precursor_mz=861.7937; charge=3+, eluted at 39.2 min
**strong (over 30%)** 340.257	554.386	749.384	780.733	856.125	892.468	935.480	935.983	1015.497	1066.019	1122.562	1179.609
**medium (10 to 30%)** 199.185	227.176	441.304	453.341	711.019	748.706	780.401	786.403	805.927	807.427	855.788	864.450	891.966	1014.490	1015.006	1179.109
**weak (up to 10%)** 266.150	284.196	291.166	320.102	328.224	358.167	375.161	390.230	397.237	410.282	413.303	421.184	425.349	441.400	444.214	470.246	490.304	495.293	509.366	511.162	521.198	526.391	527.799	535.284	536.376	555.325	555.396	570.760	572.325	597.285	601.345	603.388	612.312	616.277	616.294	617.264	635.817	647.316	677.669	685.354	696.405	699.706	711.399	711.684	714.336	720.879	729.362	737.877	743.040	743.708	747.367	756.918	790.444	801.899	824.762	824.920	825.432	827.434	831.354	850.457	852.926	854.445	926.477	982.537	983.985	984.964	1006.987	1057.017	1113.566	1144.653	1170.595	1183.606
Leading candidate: LILLTC(+57.02)SATIGAVSNSDHQLVVSGK [almost certain]
Chemical formula: C111H191N31O37S
Calculated monoisotopic mass: 2582.3738 Da
Neutral mass: 2582.359 Da
Stretches of unproven order: A8-T9, D17-V21, S23-K25
What each peak is: y3 291.166 | y4 390.230 | y9 982.537 | y10²⁺ 535.284 | y11 1183.606 | y12²⁺ 635.817 | y13²⁺ 685.354 | y14²⁺ 720.879 | y15²⁺ 749.384 | y16²⁺ 805.927 | y18²⁺ 891.966 | y19²⁺ 935.480 | y20²⁺ 1015.497 | y21²⁺ 1066.019 | y22²⁺ 1122.562 | y23²⁺ 1179.109 | y23³⁺ 786.403 | b2 227.176 | b3 340.257 | b4 453.341 | b5 554.386 | y19-H2O²⁺ 926.477 | y20-NH3²⁺ 1006.987 | y21-H2O²⁺ 1057.017 | y22-H2O²⁺ 1113.566 | y23-NH3²⁺ 1170.595 | b5-H2O 536.376 | b6-H2O 696.405 | a4 425.349 | a5 526.391 | prec-H2O³⁺ 855.788 | prec-NH3³⁺ 856.125 | internal LLT 328.224 | internal ILLT 441.304 | y18²⁺ isotope 892.468 | y19²⁺ isotope 935.983 | y23²⁺ isotope 1179.609

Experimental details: The sample under study is from Flavobacterium sp. F52. Conditions of this sample: material: whole cells; medium: minimal A medium with glucose. Peptides were produced with trypsin as the protease. Instrument: Orbitrap Fusion.